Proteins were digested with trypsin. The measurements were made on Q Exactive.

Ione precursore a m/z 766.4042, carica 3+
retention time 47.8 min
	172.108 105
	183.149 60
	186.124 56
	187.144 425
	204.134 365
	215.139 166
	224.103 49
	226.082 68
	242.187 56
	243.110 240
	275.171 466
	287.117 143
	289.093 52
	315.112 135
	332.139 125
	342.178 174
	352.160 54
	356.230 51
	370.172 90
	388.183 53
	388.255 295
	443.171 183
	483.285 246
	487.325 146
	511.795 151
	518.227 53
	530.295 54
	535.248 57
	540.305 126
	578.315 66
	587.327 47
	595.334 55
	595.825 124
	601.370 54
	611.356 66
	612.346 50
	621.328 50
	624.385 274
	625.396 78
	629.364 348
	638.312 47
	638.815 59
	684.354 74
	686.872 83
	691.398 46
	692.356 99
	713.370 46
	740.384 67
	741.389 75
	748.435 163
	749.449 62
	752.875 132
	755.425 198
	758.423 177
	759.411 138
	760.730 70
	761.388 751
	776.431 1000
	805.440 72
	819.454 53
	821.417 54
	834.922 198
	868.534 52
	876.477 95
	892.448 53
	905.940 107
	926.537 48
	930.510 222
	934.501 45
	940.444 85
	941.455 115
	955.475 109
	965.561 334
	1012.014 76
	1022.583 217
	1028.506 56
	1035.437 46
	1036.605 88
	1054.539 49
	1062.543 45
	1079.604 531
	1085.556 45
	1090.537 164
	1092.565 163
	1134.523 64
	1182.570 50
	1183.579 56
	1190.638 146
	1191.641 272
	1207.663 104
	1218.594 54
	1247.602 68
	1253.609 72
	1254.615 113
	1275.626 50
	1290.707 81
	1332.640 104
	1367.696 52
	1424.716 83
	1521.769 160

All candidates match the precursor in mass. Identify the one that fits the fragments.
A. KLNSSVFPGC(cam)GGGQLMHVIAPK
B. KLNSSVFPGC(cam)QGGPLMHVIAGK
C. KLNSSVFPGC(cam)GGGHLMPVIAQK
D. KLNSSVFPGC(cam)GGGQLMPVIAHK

Answer: B
Ion types: b and y; matched: 16 for A, 34 for B, 18 for C and 16 for D.

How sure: very high
Explained peaks:
  186.124 y2-18
  204.134 y2
  242.187 b2
  243.110 QGG internal
  275.171 y3
  289.093 C(cam)Q internal
  315.112 PGC(cam) internal
  356.230 b3
  388.183 NSSV internal
  388.255 y4
  443.171 PGC(cam)Q internal
  483.285 y9^2
  487.325 y5
  511.795 y10^2
  530.295 b5
  540.305 y11^2
  578.315 PLMHV internal
  595.825 y12-17^2
  601.370 a6
  611.356 b6-18
  624.385 y6
  625.396 y6 isotope
  629.364 b6
  638.312 b12^2
  638.815 b12^2 isotope
  684.354 y13^2
  691.398 PLMHVI internal
  748.435 a7
  749.449 a7 isotope
  752.875 y15-17^2
  755.425 y7
  758.423 b7-18
  759.411 b7-17
  760.730 parent-17^3
  761.388 y15^2
  776.431 b7
  834.922 y16^2
  905.940 b17^2
  930.510 b9
  955.475 b18^2
  965.561 y9
  1012.014 b19^2
  1022.583 y10
  1028.506 y20^2
  1062.543 a10
  1079.604 y11
  1090.537 b10
  1190.638 y12-17
  1207.663 y12
  1218.594 b11
  1275.626 b12
  1332.640 b13
  1367.696 y13
  1424.716 y14
  1521.769 y15